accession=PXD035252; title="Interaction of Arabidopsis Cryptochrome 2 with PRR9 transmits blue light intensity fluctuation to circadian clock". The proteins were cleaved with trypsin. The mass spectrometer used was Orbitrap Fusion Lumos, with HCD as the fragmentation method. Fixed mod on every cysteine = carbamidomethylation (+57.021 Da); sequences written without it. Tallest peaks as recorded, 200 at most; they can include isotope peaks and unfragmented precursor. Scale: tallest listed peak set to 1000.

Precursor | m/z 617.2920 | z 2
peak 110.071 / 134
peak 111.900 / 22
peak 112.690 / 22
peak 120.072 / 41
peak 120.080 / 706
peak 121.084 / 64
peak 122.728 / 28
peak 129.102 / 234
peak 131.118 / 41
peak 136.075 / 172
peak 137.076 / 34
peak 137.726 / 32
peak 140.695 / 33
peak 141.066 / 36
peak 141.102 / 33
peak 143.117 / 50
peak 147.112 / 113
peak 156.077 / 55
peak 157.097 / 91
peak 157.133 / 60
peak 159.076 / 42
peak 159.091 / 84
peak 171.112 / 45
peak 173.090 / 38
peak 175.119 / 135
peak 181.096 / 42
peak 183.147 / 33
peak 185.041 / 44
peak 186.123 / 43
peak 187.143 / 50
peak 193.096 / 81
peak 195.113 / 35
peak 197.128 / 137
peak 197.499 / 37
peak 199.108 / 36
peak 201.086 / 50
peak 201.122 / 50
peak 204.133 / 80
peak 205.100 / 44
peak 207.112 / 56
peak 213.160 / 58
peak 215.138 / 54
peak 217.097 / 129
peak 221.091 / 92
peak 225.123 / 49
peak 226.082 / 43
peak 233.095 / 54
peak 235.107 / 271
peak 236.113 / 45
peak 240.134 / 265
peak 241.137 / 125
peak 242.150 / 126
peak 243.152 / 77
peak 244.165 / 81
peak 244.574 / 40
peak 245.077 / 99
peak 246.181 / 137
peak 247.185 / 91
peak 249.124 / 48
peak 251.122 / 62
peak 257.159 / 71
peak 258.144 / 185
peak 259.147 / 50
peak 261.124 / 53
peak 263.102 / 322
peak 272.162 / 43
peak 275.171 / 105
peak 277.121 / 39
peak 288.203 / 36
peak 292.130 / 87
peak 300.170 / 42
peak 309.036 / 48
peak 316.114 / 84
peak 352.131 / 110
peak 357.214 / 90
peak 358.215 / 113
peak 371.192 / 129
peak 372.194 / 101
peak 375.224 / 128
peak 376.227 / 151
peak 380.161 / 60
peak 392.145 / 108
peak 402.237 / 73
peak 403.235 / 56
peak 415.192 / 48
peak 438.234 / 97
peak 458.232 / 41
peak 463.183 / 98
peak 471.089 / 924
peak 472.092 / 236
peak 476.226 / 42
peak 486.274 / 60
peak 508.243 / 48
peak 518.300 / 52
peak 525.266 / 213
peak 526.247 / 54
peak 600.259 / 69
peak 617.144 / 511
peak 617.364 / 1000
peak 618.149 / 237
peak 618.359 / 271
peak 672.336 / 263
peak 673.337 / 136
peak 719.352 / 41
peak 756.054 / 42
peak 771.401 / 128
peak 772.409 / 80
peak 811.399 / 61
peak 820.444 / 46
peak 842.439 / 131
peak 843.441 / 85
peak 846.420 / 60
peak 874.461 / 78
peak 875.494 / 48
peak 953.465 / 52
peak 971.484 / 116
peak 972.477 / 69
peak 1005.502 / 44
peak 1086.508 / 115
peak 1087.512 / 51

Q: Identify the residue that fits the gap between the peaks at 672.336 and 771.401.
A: The difference is 99.065, which corresponds to valine (V), residue mass 99.068.

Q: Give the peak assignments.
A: 120.080: Imm-F | 263.102: b(2) | 235.107: a(2) | 672.336: y(5) | 129.102: y(1)-H2O | 525.266: y(4) | 258.144: y(2)-NH3 | 136.075: Imm-Y | 673.337: y(5) iso1 | 842.439: y(7) | 771.401: y(6) | 971.484: y(8) | 1086.508: y(9) | 147.112: y(1) | 392.145: b(3) | 275.171: y(2) | 463.183: b(4) | 438.234: y(3) | 843.441: y(7) iso1 | 316.114: int(DEA) | 772.409: y(6) iso1 | 257.159: y(2)-H2O | 121.084: Imm-F iso1 | 953.465: y(8)-H2O | 1087.512: y(9) iso1 | 259.147: y(2)-NH3 iso1 | 508.243: y(4)-NH3 | 236.113: a(2) iso1

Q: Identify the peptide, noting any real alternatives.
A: FDEAVFSYQK
Conf.: 99%

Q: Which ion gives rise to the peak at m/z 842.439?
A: The peak at m/z 842.439 is assigned to y(7), which represents the last 7 residues (AVFSYQK), charge 1+.

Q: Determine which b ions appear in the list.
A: b2, b3 and b4.